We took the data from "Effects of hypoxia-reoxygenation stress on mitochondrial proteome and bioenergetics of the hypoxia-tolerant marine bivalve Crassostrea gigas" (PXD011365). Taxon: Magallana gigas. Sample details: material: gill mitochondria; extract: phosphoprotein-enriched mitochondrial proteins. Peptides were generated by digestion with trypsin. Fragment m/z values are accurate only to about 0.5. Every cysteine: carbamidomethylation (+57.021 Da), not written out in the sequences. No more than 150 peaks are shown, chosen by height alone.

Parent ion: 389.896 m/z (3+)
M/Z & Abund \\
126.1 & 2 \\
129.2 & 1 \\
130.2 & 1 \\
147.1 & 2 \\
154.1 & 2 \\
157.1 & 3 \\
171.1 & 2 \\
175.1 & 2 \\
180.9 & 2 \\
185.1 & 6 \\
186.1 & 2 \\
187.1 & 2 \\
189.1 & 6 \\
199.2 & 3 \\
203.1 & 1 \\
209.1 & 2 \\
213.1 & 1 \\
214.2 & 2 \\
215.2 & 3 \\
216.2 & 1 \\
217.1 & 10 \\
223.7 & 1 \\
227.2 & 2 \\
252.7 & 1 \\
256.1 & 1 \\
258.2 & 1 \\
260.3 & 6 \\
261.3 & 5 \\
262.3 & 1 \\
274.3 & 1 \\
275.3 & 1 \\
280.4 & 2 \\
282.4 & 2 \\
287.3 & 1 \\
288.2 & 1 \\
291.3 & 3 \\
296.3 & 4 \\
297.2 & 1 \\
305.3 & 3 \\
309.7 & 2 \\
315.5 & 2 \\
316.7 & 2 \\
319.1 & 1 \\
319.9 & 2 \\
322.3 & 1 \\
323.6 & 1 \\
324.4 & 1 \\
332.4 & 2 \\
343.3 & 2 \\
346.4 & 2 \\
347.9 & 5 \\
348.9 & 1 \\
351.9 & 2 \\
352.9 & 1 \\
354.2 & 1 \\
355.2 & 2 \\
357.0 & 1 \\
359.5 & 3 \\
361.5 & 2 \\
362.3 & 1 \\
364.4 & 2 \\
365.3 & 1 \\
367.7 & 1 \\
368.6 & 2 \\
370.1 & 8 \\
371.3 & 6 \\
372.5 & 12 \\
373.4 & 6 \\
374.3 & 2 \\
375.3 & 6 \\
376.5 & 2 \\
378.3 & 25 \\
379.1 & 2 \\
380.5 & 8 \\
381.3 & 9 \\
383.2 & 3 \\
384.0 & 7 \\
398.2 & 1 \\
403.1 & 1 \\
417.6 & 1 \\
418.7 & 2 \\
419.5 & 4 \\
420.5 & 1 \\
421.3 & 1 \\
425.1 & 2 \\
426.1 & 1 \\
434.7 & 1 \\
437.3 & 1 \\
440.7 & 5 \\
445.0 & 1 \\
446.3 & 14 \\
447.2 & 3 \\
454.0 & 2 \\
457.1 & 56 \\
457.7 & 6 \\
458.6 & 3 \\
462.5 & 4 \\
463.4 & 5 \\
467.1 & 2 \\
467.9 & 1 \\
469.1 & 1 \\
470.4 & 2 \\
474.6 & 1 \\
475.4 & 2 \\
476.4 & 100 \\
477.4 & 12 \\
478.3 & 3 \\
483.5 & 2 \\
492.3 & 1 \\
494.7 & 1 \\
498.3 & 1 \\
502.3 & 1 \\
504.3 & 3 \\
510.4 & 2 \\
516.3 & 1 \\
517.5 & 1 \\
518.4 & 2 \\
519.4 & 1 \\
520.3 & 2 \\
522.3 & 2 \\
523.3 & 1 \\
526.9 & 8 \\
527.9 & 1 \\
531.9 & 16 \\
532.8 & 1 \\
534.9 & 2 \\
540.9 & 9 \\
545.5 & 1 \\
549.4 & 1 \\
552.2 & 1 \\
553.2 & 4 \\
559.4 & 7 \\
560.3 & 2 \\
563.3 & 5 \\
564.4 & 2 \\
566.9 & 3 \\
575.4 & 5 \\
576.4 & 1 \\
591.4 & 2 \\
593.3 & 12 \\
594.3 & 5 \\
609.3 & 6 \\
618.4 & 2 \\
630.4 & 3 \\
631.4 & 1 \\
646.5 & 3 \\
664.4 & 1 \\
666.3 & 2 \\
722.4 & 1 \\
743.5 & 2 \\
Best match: SEAHLAISVLK
Match confidence: high
Close rivals: none
Modifications: none
Formula: C52H90N14O16
Explained intensity: 32%
Cleavages seen: 7 of 10
Observed mass: 1166.666 Da
Residues whose order the peaks leave open: A3-H4, S8-V9, L10-K11
Annotated peaks: 260.3 y2, 446.3 y4, 559.4 y5, 630.4 y6, 372.5 y7^2, 476.4 y9^2, 540.9 y10^2, 217.1 b2, 609.3 b6, 531.9 y10-18^2, 189.1 a2, 447.2 y4 13C, 560.3 y5 13C, 631.4 y6 13C